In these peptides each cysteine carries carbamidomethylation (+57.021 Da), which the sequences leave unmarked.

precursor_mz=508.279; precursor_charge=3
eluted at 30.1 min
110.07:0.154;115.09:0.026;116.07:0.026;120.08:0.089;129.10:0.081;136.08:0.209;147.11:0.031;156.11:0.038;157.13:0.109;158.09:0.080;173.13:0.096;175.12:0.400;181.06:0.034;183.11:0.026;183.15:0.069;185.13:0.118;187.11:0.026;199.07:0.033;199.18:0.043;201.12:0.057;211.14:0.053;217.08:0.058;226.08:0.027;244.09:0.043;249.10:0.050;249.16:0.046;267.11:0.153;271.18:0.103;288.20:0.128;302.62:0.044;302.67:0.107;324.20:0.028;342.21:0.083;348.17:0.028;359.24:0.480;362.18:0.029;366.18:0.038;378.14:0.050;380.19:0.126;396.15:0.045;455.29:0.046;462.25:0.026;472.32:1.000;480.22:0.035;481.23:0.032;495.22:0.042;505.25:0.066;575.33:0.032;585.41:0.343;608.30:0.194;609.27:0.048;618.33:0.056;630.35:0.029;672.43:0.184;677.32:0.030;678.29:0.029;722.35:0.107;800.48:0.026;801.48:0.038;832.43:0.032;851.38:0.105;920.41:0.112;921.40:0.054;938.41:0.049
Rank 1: IEHEVNESILALR [confident, 99%]
Modified residues: none
Cleavages seen: 9 of 12
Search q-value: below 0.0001
Protein's organism: Echinococcus multilocularis
Assigned peaks:
110.07,H immonium
157.13,internal-LA-CO
158.09,y1-NH3
173.13,internal-SI-CO
175.12,y1
183.11,internal-SI-H2O
185.13,internal-LA
199.07,internal-ES-H2O
201.12,internal-SI
217.08,internal-ES
226.08,internal-NE-H2O
244.09,internal-NE
249.10,internal-EH-H2O
267.11,internal-EH
271.18,y2-NH3
288.20,y2
342.21,y3-NH3
348.17,internal-HEV-H2O
359.24,y3
362.18,b3-H2O
366.18,internal-HEV
378.14,internal-EHE-H2O
380.19,b3
396.15,internal-EHE
455.29,y4-NH3
472.32,y4
480.22,internal-HEVN
495.22,internal-EHEV
585.41,y5
608.30,b5
672.43,y6
722.35,b6
801.48,y7
851.38,b7
920.41,b8-H2O
921.40,b8-NH3
938.41,b8

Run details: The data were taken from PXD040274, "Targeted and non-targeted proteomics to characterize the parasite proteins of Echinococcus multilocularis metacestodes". Species of origin: Echinococcus multilocularis. Sample details: material: metacestode vesicle tissue; method: nanoLC C18, Q Exactive, data-dependent label-free. Cleaved with trypsin. The fragmentation method was HCD.